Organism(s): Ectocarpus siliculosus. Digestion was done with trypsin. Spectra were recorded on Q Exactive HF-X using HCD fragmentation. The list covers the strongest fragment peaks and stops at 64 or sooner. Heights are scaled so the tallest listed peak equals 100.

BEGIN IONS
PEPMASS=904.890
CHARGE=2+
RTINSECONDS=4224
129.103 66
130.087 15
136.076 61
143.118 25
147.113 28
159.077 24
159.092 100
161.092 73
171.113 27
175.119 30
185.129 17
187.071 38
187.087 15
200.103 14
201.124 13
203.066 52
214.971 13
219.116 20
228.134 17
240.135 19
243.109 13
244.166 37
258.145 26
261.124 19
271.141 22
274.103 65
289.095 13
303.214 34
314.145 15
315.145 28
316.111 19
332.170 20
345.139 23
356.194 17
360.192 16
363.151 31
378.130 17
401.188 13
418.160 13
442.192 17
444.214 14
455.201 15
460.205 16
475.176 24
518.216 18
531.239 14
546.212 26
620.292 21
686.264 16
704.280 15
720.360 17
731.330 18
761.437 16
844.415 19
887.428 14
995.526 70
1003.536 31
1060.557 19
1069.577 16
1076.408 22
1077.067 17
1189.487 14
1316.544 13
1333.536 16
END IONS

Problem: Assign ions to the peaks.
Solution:
161.092 → y2 +AA
363.151 → y4 +SD
620.292 → y7 +SGI
315.145 → b3 +GAW
475.176 → b4 +C(+57.02)
546.212 → b5 +A
704.280 → b7 +GT
1076.408 → b11
1189.487 → b12 +I
1333.536 → b14 +SG
345.139 → y4-18
686.264 → b7-18
518.216 → a5
240.135 → ISG-18 internal
258.145 → ISG internal
274.103 → SDA internal
289.095 → C(+57.02)AG internal
316.111 → GEE internal
159.092 → immonium W

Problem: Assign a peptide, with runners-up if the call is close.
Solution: GAWC(+57.02)AGTGGEEISGISDAA, probability 99%

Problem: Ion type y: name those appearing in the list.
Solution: y2, y4 and y7.

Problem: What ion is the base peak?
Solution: At m/z 159.092 the ion is immonium W, which denotes the immonium ion of tryptophan.

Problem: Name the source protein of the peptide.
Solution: non-specific serine/threonine protein kinase (Esi_0060_0082, D8LQT3), residues 303 to 321.

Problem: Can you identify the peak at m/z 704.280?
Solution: m/z 704.280 represents b7, namely the first 7 residues (GAWCAGT), charge 1+.